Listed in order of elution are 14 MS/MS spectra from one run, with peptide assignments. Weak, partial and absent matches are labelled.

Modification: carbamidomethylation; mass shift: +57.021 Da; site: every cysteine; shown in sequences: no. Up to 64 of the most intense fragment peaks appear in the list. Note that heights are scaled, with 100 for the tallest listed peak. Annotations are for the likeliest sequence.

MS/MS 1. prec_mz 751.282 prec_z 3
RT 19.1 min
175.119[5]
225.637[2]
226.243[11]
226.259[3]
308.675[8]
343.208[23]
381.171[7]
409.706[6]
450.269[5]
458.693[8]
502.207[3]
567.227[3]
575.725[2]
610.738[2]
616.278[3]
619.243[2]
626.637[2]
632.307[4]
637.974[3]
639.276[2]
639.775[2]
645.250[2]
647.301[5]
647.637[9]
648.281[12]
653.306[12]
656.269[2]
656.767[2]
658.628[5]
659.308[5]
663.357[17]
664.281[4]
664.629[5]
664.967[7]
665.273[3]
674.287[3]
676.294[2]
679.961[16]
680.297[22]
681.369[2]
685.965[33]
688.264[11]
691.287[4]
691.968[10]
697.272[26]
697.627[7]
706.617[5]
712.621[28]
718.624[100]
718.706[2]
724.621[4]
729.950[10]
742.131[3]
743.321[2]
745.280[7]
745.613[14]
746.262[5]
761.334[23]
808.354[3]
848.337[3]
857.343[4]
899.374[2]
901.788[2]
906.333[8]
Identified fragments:
- 175.119: y1 +R
- 343.208: y3 +PA
- 567.227: y5 +GS(ph)
- 664.281: y6 +P
- 761.334: y7 +P
- 381.171: y7 2+
- 901.788: y16 2+
- 450.269: b3 +HRR
- 225.637: b3 2+
- 458.693: b7 2+
- 502.207: b8 2+ +S
- 575.725: b9 2+ +M(ox)
- 619.243: b10 2+ +S
- 746.262: b12 2+ +SS(ph)
- 663.357: y7-H3PO4
- 743.321: y7-H2O
- 308.675: b5-H3PO4 2+
- 409.706: b7-H3PO4 2+
- 697.272: b12-H3PO4 2+
- 906.333: b16-H3PO4 2+
- 718.624: precursor-H3PO4 3+
- 729.950: precursor-CH4SO 3+
- 745.280: precursor-H2O 3+
- 745.613: precursor-NH3 3+
Interpretation: HRRPS(ph)SDSM(ox)SSS(ph)PPGS(ph)PAR (confidence 80%); else HRRPSS(ph)DSM(ox)SSS(ph)PPGS(ph)PAR (confidence 10%)

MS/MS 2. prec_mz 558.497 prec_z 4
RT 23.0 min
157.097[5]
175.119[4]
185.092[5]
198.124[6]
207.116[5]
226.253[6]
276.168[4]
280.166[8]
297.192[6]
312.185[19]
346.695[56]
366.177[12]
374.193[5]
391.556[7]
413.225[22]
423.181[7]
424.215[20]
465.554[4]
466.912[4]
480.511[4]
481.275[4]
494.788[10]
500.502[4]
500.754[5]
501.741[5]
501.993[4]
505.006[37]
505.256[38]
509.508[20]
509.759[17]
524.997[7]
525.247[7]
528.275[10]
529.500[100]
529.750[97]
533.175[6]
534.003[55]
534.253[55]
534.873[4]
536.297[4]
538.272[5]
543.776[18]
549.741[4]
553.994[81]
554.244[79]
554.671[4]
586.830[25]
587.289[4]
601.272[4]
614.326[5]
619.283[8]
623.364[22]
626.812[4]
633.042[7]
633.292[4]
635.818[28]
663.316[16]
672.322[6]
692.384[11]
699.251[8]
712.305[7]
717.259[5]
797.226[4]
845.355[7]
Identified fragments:
- 175.119: y1 +R
- 276.168: y2 +T
- 413.225: y3 +H
- 207.116: y3 2+
- 623.364: y5 +PI
- 312.185: y5 2+
- 543.776: y9 2+
- 587.289: y10 2+ +S
- 635.818: y11 2+ +P
- 424.215: y11 3+
- 466.912: y12 3+ +K
- 528.275: y14 3+ +PS
- 692.384: y6-H3PO4
- 346.695: y6-H3PO4 2+
- 494.788: y9-H3PO4 2+
- 586.830: y11-H3PO4 2+
- 626.812: y11-H2O 2+
- 672.322: b13-H3PO4 2+
- 712.305: b13-H2O 2+
- 534.003: precursor-H3PO4 4+
- 553.994: precursor-H2O 4+
- 554.244: precursor-NH3 4+
- 157.097: PS-CO internal
- 185.092: PS internal
- 297.192: PAK internal
- 481.275: PSPAK internal
- 534.253: precursor-H3PO4 4+ isotope
Interpretation: EGS(ph)KS(ph)PSKPSPAKS(ph)PIHTR (confidence 45%); else EGSKS(ph)PS(ph)KPSPAKS(ph)PIHTR (confidence 40%); else EGS(ph)KSPS(ph)KPSPAKS(ph)PIHTR (confidence 10%)

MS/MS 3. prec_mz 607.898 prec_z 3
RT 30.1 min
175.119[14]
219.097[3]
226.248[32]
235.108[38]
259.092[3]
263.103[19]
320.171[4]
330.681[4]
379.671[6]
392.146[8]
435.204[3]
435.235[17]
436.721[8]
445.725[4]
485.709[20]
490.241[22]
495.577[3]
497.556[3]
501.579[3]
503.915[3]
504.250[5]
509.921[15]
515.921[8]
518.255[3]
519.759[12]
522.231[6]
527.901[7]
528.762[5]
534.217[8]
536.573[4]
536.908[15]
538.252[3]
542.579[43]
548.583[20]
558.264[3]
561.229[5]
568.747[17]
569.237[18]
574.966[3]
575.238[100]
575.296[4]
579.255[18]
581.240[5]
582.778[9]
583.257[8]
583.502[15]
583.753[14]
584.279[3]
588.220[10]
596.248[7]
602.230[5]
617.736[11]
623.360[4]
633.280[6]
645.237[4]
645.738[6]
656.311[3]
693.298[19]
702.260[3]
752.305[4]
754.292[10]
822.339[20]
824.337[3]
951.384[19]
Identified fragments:
- 175.119: y1 +R
- 435.235: y3 +PY
- 602.230: y4 +S(ph)
- 379.671: y5 2+ +R
- 485.709: y7 2+ +PD
- 617.736: y9 2+ +PS(ph)
- 320.171: b2 +YR
- 588.220: b4 +TS(ph)
- 330.681: y5-H3PO4 2+
- 436.721: y7-H3PO4 2+
- 568.747: y9-H3PO4 2+
- 490.241: b4-H3PO4
- 754.292: b6-H3PO4
- 645.237: b10-H3PO4 2+
- 575.238: precursor-H3PO4 3+
- 645.738: b10-H3PO4 2+ isotope
Interpretation: YRTS(ph)PS(ph)PDRS(ph)PYR (confidence 95%)
Elemental formula: C68H107N22O31P3

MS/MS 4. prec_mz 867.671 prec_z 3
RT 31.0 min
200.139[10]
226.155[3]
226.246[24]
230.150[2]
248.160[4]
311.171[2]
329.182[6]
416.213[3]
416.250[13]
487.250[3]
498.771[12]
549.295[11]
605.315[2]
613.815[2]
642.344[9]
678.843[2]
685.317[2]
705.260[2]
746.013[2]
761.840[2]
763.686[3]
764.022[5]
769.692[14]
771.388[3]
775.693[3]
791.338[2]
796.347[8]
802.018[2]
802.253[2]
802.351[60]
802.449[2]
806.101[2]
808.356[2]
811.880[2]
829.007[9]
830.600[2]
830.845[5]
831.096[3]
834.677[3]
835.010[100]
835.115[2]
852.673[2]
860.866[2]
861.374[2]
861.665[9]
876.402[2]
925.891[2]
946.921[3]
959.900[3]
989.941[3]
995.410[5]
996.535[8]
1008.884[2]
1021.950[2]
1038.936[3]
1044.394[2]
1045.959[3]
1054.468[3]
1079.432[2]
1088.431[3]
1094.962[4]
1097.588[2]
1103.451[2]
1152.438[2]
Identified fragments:
- 248.160: y2 +TK
- 416.250: y4 +PA
- 642.344: y6 +PE
- 771.388: y7 +E
- 996.535: y9 +PK
- 498.771: y9 2+
- 1097.588: y10 +T
- 549.295: y10 2+
- 613.815: y11 2+ +E
- 761.840: y13 2+ +S(ph)E
- 200.139: b2 +AK
- 329.182: b3 +E
- 416.213: b4 +S
- 487.250: b5 +A
- 230.150: y2-H2O
- 860.866: y15-H3PO4 2+
- 1008.884: y17-H3PO4 2+
- 1152.438: y20-H3PO4 2+
- 311.171: b3-H2O
- 685.317: b7-H3PO4
- 1044.394: b18-H3PO4 2+
- 835.010: precursor-H3PO4 3+
- 861.665: precursor-H2O 3+
- 226.155: PK internal
- 861.374: y15-H3PO4 2+ isotope
Interpretation: AKESAS(ph)ES(ph)ES(ph)EETPKEPEPATK (confidence 95%)
Elemental formula: C97H160N25O52P3

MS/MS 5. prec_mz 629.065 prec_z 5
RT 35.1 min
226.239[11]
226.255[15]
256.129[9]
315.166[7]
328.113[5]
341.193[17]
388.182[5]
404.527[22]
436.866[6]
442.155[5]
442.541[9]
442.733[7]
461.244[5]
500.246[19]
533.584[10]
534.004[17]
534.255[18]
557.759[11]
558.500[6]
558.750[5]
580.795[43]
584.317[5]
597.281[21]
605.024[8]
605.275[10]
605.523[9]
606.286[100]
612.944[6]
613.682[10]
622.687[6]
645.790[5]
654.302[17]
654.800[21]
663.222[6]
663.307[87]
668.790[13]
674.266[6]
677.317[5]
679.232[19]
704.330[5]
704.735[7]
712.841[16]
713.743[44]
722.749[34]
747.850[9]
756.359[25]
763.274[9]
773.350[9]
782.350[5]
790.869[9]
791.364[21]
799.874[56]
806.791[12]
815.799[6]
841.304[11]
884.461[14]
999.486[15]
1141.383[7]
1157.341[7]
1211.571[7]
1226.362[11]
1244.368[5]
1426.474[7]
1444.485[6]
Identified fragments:
- 341.193: y3 +HGK
- 584.317: y5 +KD
- 884.461: y8 +GKD
- 442.733: y8 2+
- 999.486: y9 +N(deam)
- 500.246: y9 2+
- 557.759: y10 2+ +D
- 1211.571: y11 +P
- 606.286: y11 2+
- 404.527: y11 3+
- 663.307: y12 2+ +N
- 442.541: y12 3+
- 712.841: y13 2+ +V
- 756.359: y14 2+ +S
- 799.874: y15 2+ +S
- 533.584: y15 3+
- 315.166: b3 +TVN
- 1141.383: b9
- 679.232: b11 2+ +TD
- 1444.485: b12 +S
- 722.749: b12 2+
- 815.799: b14 2+ +VS
- 597.281: y11-H2O 2+
- 654.302: y12-H2O 2+
- 654.800: y12-NH3 2+
- 704.330: y13-NH3 2+
- 747.850: y14-NH3 2+
- 790.869: y15-H2O 2+
- 791.364: y15-NH3 2+
- 1426.474: b12-H2O
- 713.743: b12-H2O 2+
- 763.274: b13-H2O 2+
- 806.791: b14-H2O 2+
- 328.113: PDN(deam) internal
- 388.182: SSVN internal
- 442.155: NPDN(deam) internal
Interpretation: TVNY(ph)DSHDETDSVSSVNPDN(deam)GKDKDHGK (confidence 90%)
Elemental formula: C124H190N37O57P

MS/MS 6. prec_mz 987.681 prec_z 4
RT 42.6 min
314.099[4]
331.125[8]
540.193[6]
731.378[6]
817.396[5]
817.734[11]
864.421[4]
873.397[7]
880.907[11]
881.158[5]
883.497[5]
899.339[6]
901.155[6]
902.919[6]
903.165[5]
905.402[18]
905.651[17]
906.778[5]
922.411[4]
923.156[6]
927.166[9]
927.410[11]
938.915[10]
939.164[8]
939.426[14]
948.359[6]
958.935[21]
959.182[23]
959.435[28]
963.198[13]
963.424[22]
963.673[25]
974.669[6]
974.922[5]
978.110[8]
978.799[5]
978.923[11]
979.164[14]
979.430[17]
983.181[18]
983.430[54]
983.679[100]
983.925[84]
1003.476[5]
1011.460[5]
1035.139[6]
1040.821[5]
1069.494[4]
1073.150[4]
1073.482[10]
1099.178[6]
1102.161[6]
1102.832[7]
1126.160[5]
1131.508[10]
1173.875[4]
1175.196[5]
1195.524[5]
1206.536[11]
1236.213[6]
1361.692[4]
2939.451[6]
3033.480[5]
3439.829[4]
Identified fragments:
- 883.497: y8
- 731.378: y13 2+
- 1069.494: y19 2+
- 939.426: y27 3+
- 1011.460: y29 3+ +TN(deam)
- 1035.139: y30 3+ +A
- 1073.150: y31 3+ +N
- 1102.161: y32 3+ +S
- 1206.536: y35 3+ +PES
- 331.125: b3 +QDS
- 314.099: b3-NH3
- 540.193: b5-NH3
- 899.339: b9-NH3
- 963.198: precursor-H3PO4 4+
- 983.181: precursor-H2O 4+
- 983.430: precursor-NH3 4+
- 983.679: precursor-NH3 4+ isotope
- 983.925: precursor-NH3 4+ 2nd isotope
- 1073.482: y31 3+ isotope
Interpretation: QDSPESSNATN(deam)GAASPHASAHS(ph)ATETPNHEHLSVVNSK (confidence 35%); else QDSPESSN(deam)ATNGAASPHASAHS(ph)ATETPNHEHLSVVNSK (confidence 5%)

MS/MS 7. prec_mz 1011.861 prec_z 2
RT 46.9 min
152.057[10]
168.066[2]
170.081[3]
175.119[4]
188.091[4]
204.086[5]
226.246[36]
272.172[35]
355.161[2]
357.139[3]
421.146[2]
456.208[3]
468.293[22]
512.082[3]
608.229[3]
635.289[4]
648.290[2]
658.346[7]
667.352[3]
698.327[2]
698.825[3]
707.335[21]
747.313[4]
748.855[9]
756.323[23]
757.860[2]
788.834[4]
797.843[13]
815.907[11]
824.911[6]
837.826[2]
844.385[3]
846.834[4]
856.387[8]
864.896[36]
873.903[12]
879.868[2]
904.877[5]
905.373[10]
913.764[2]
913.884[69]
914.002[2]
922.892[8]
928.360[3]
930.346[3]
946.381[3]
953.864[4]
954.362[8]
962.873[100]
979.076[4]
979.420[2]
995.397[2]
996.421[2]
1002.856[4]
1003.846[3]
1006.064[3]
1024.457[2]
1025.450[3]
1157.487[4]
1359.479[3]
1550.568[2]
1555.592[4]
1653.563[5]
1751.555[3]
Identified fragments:
- 175.119: y1 +R
- 272.172: y2 +P
- 468.293: y4 +PV
- 635.289: y5 +S(ph)
- 930.346: y7 +S(ph)Q
- 1157.487: y9 +AR
- 756.323: y12 2+ +PEQ
- 846.834: y13 2+ +T(ph)
- 928.360: y14 2+ +Y
- 512.082: b3 +S(ph)YT(ph)
- 1751.555: b13
- 707.335: y12-H3PO4 2+
- 747.313: y12-H2O 2+
- 797.843: y13-H3PO4 2+
- 837.826: y13-H2O 2+
- 995.397: b8-H3PO4
- 1653.563: b13-H3PO4
- 962.873: precursor-H3PO4 2+
- 1002.856: precursor-H2O 2+
- 355.161: PEQ internal
Interpretation: S(ph)YT(ph)PEQARS(ph)QS(ph)PVPR (confidence 98%)
Elemental formula: C72H119N23O37P4

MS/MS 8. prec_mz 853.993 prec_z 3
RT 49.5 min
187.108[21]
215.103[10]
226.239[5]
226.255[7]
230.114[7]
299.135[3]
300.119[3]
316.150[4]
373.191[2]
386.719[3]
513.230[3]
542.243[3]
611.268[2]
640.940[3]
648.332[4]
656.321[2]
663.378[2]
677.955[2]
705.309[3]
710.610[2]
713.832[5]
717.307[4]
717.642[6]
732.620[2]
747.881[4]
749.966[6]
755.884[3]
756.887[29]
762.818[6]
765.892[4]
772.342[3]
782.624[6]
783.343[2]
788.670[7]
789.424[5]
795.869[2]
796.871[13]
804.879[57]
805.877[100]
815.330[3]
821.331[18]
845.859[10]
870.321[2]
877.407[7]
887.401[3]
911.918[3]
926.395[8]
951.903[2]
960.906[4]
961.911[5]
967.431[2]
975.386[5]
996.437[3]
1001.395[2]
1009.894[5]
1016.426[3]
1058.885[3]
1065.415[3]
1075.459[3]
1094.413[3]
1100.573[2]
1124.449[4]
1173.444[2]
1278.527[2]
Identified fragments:
- 386.719: y6 2+
- 870.321: y13 2+
- 975.386: y15 2+ +PI
- 1058.885: y16 2+ +S(ph)
- 1173.444: y18 2+ +TQ
- 782.624: y18 3+
- 215.103: b2 +DV
- 316.150: b3 +T
- 926.395: y15-H3PO4 2+
- 1009.894: y16-H3PO4 2+
- 1124.449: y18-H3PO4 2+
- 513.230: b5-H3PO4
- 187.108: a2
Interpretation: DVTQS(ph)PIS(ph)EDMEES(ph)PRDKEK (confidence 90%)
Elemental formula: C94H157N26O49P3S

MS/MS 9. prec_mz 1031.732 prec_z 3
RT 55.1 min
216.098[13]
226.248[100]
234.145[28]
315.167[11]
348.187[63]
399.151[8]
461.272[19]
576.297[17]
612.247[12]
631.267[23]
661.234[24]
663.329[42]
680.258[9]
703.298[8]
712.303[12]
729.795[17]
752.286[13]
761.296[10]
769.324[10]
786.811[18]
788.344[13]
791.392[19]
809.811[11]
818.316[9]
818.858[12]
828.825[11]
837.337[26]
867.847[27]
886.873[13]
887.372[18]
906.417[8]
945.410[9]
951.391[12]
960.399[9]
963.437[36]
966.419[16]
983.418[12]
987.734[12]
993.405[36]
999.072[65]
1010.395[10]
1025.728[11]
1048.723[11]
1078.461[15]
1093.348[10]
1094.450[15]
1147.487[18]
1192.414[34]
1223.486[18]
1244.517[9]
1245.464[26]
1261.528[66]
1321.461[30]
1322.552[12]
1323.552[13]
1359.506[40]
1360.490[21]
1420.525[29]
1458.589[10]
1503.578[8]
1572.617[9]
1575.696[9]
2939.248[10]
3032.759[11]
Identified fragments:
- 234.145: y2 +SK
- 348.187: y3 +N
- 461.272: y4 +I
- 576.297: y5 +D
- 663.329: y6 +S
- 791.392: y7 +Q
- 906.417: y8 +D
- 963.437: y9 +G
- 1078.461: y10 +D
- 1245.464: y11 +S(ph)
- 1359.506: y12 +N
- 680.258: y12 2+
- 729.795: y13 2+ +V
- 1572.617: y14 +N
- 786.811: y14 2+
- 837.337: y15 2+ +T
- 886.873: y16 2+ +V
- 951.391: y17 2+ +E
- 1093.348: b9
- 1192.414: b10 +V
- 1321.461: b11 +E
- 661.234: b11 2+
- 1420.525: b12 +V
- 761.296: b13 2+ +T
- 818.316: b14 2+ +N
- 867.847: b15 2+ +V
- 1147.487: y11-H3PO4
- 1261.528: y12-H3PO4
- 631.267: y12-H3PO4 2+
- 1575.696: y15-H3PO4
- 788.344: y15-H3PO4 2+
- 828.825: y15-NH3 2+
- 399.151: b4-H3PO4
- 1094.450: b10-H3PO4
- 1223.486: b11-H3PO4
- 612.247: b11-H3PO4 2+
- 1322.552: b12-H3PO4
- 1503.578: b13-H2O
- 712.303: b13-H3PO4 2+
- 752.286: b13-H2O 2+
- 769.324: b14-H3PO4 2+
- 818.858: b15-H3PO4 2+
- 999.072: precursor-H3PO4 3+
- 1025.728: precursor-H2O 3+
- 216.098: TN internal
- 315.167: VTN internal
- 887.372: y16 2+ isotope
- 1323.552: b12-H3PO4 isotope
Interpretation: AES(ph)ET(ph)GTKEVEVTNVNS(ph)DGDQSDINSK (confidence 40%); else AES(ph)ETGT(ph)KEVEVTNVNS(ph)DGDQSDINSK (confidence 35%); else AESET(ph)GT(ph)KEVEVTNVNS(ph)DGDQSDINSK (confidence 20%)

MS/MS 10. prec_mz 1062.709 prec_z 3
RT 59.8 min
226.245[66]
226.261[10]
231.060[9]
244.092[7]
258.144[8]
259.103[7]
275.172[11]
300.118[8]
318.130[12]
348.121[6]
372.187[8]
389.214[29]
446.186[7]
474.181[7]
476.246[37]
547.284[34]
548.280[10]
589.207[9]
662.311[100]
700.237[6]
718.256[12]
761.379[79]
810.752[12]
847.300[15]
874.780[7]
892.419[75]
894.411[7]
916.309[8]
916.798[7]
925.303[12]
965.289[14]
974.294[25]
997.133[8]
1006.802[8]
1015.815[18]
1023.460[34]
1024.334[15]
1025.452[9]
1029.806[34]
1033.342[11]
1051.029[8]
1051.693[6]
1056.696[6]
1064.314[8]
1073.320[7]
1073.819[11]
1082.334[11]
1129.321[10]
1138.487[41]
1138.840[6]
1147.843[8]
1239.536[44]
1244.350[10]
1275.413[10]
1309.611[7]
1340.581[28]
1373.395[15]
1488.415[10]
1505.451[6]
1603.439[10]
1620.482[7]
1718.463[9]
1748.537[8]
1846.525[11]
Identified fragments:
- 275.172: y2 +QK
- 389.214: y3 +N
- 476.246: y4 +S
- 547.284: y5 +A
- 662.311: y6 +D
- 761.379: y7 +V
- 892.419: y8 +M
- 1023.460: y9 +M
- 1138.487: y10 +D
- 1239.536: y11 +T
- 1340.581: y12 +T
- 1129.321: b10
- 1244.350: b11 +D
- 1373.395: b12 +E
- 1488.415: b13 +D
- 1603.439: b14 +D
- 1718.463: b15 +D
- 1846.525: b16 +Q
- 258.144: y2-NH3
- 372.187: y3-NH3
- 700.237: b7-H3PO4
- 916.309: b9-H3PO4
- 1275.413: b12-H3PO4
- 1620.482: b15-H3PO4
- 1748.537: b16-H3PO4
- 1056.696: precursor-H2O 3+
- 231.060: DD internal
- 244.092: DQ internal
- 300.118: TTD-H2O internal
- 318.130: TTD internal
- 348.121: TDM internal
- 446.186: DQTT internal
Interpretation: VS(ph)N(deam)GDDEESDDEDDDQTTDMMVDASNQK (confidence 90%)
Elemental formula: C117H181N32O66PS2

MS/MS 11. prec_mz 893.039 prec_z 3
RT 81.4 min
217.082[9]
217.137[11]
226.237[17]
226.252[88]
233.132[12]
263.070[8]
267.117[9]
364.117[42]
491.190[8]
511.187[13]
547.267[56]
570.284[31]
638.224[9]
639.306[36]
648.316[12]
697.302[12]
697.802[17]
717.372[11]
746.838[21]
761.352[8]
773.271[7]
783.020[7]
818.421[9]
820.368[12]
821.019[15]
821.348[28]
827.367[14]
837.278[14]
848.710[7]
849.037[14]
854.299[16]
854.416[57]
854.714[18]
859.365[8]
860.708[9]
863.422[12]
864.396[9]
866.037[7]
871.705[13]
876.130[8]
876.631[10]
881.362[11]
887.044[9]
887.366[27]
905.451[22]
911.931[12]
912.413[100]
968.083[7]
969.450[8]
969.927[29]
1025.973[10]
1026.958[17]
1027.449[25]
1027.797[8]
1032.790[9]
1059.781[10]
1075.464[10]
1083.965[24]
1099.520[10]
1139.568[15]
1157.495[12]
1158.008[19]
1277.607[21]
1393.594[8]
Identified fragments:
- 547.267: y5
- 717.372: y7 +GI
- 818.421: y8 +T
- 905.451: y9 +S
- 1139.568: y11 +PH
- 570.284: y11 2+
- 1393.594: y13 +SS(ph)
- 697.302: y13 2+
- 746.838: y14 2+ +V
- 820.368: y15 2+ +F
- 912.413: y17 2+ +PS
- 969.927: y18 2+ +D
- 1083.965: y20 2+ +NN
- 1157.495: y21 2+ +F
- 821.019: y22 3+ +M(ox)
- 859.365: y23 3+ +D
- 217.082: b2 +TD
- 364.117: b3 +M(ox)
- 511.187: b4 +F
- 854.299: b7 +NND
- 648.316: y13-H3PO4 2+
- 863.422: y17-H3PO4 2+
- 1075.464: y20-NH3 2+
- 837.278: b7-NH3
- 881.362: b16-H3PO4 2+
- 871.705: precursor-CH4SO 3+
- 887.044: precursor-H2O 3+
- 887.366: precursor-NH3 3+
- 263.070: DM(ox) internal
- 491.190: FNND internal
- 697.802: y13 2+ isotope
- 821.348: y22 3+ isotope
Interpretation: TDM(ox)FNNDPSFVSS(ph)PHSTGIPGSMR (confidence 80%); else TDM(ox)FNNDPSFVS(ph)SPHSTGIPGSMR (confidence 20%)

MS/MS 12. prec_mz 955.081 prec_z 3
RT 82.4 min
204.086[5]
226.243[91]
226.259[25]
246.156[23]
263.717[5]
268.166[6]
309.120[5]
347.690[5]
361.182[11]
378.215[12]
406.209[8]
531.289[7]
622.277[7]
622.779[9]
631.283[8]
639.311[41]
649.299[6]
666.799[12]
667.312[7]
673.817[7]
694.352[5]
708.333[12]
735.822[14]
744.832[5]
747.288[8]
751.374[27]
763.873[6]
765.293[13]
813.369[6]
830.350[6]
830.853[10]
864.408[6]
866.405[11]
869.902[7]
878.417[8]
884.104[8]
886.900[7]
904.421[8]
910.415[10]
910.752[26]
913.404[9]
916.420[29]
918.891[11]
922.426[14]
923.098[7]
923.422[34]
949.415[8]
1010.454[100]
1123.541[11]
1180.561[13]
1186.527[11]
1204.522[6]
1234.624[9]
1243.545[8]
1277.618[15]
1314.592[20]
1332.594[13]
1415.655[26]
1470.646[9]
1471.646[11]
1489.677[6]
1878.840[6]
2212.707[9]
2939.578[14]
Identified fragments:
- 246.156: y2 +AR
- 361.182: y3 +D
- 531.289: y5 +GL
- 694.352: y6 +Y
- 751.374: y7 +G
- 866.405: y8 +N(deam)
- 923.422: y9 +G
- 1010.454: y10 +S
- 1123.541: y11 +I
- 1180.561: y12 +G
- 1277.618: y13 +P
- 639.311: y13 2+
- 830.350: y17 2+
- 886.900: y18 2+ +L
- 765.293: b7
- 631.283: b13 2+
- 1332.594: b14 +A
- 666.799: b14 2+
- 673.817: y14-H2O 2+
- 913.404: y19-H2O 2+
- 667.312: b7-H3PO4
- 747.288: b7-H2O
- 1186.527: b12-H2O
- 1243.545: b13-H2O
- 622.277: b13-H2O 2+
- 1234.624: b14-H3PO4
- 1314.592: b14-H2O
- 744.832: b16-H3PO4 2+
- 918.891: b19-NH3 2+
- 949.415: precursor-NH3 3+
- 268.166: PGI internal
- 622.779: b13-H2O 2+ isotope
- 830.853: y17 2+ isotope
Interpretation: EGAS(ph)PSRPASALGAS(ph)SPGISGN(deam)GYGLDAR (confidence 90%)
Elemental formula: C112H181N35O49P2

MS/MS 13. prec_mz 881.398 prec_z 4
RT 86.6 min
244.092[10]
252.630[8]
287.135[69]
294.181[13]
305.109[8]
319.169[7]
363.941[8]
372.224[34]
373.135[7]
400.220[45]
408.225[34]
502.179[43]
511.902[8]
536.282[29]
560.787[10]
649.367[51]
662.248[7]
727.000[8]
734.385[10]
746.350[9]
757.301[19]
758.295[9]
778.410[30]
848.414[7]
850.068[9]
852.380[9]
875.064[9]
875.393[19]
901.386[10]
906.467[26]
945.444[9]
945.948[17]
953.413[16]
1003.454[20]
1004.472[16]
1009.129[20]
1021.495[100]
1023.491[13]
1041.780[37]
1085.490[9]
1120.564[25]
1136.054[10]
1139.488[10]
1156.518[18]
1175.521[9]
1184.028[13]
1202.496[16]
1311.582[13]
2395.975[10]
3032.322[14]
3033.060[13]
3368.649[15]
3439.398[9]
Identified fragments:
- 294.181: y2 +FK
- 408.225: y3 +N
- 536.282: y4 +Q
- 649.367: y5 +I
- 778.410: y6 +E
- 906.467: y7 +Q
- 1021.495: y8 +D
- 1120.564: y9 +V
- 560.787: y9 2+
- 1184.028: y20 2+
- 1311.582: y23 2+ +PSA
- 1041.780: y28 3+
- 287.135: b3 +TAN
- 400.220: b4 +L
- 901.386: b9
- 1156.518: b12 +PSA
- 1004.472: y8-NH3
- 1175.521: y20-NH3 2+
- 1139.488: b12-NH3
- 945.444: b19-H3PO4 2+
- 372.224: a4
- 244.092: DQ internal
- 373.135: DQE internal
- 502.179: PSSDD internal
- 945.948: b19-H3PO4 2+ isotope
Interpretation: TANLPSSDDPSAPNKPES(ph)VN(deam)GDQVDQEIQNFK (confidence 75%); else TANLPSSDDPSAPN(deam)KPES(ph)VNGDQVDQEIQNFK (confidence 10%)

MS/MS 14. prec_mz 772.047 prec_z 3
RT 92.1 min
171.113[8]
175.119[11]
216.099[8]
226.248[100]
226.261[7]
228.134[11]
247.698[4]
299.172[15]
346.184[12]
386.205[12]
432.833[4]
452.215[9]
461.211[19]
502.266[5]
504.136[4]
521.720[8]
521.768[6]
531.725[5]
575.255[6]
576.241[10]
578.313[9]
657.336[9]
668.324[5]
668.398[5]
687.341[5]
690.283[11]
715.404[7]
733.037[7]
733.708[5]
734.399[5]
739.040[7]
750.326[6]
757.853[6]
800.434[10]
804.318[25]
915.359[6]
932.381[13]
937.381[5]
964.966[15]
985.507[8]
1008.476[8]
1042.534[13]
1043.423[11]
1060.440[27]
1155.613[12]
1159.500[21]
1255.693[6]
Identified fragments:
- 175.119: y1 +R
- 346.184: y3 +GN
- 461.211: y4 +D
- 576.241: y5 +N(deam)
- 690.283: y6 +N
- 804.318: y7 +N
- 932.381: y8 +Q
- 1060.440: y9 +Q
- 1159.500: y10 +V
- 757.853: y13 2+ +NQL
- 964.966: y17 2+
- 1008.476: y18 2+ +S
- 171.113: b2 +AV
- 299.172: b3 +Q
- 386.205: b4 +S
- 687.341: b7 +PGF
- 800.434: b8 +L
- 1042.534: b10 +NQ
- 1155.613: b11 +L
- 915.359: y8-NH3
- 1043.423: y9-NH3
- 521.720: y9-H2O 2+
- 216.099: QS internal
- 228.134: VQ internal
- 657.336: PGFLNQ internal
Interpretation: AVQSPGFLNQLVQQNNN(deam)DGNR (confidence 55%); else AVQSPGFLNQLVQQNN(deam)NDGNR (confidence 40%)

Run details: Sample origin: Arabidopsis thaliana. Recorded for this sample: strain: Col-0; genotype: wild type; material: root; treatment: abscisic acid (ABA); dose: 50 µM; time: 0 min; extract: phosphopeptide enrichment (HAMMOC). The peptides result from digestion with trypsin. Spectra were recorded on Q Exactive using HCD fragmentation.